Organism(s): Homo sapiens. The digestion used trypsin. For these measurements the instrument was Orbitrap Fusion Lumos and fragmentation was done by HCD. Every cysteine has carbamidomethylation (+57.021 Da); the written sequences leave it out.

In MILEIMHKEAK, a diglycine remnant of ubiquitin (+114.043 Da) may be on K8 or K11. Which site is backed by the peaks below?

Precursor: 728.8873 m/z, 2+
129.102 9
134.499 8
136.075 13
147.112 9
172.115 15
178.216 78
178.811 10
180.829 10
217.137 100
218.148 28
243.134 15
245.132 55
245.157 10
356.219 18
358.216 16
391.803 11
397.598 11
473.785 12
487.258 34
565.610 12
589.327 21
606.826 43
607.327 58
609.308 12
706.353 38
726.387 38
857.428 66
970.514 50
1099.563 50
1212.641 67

Evidence: y1 at 147.112 and y2 at 218.148. Fits K8. Does not fit K11. The modification resides on K8; written in full, MILEIMHK[GG]EAK.

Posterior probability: 0.99
Fragment ions:
* 129.102 = y1-H2O
* 147.112 = y1
* 217.137 = a2
* 218.148 = y2
* 243.134 = internal LE
* 245.132 = b2
* 356.219 = internal ILE
* 358.216 = b3
* 487.258 = b4
* 589.327 = y4
* 606.826 = y9²⁺
* 607.327 = y9²⁺ iso1
* 726.387 = y5
* 857.428 = y6
* 970.514 = y7
* 1099.563 = y8
* 1212.641 = y9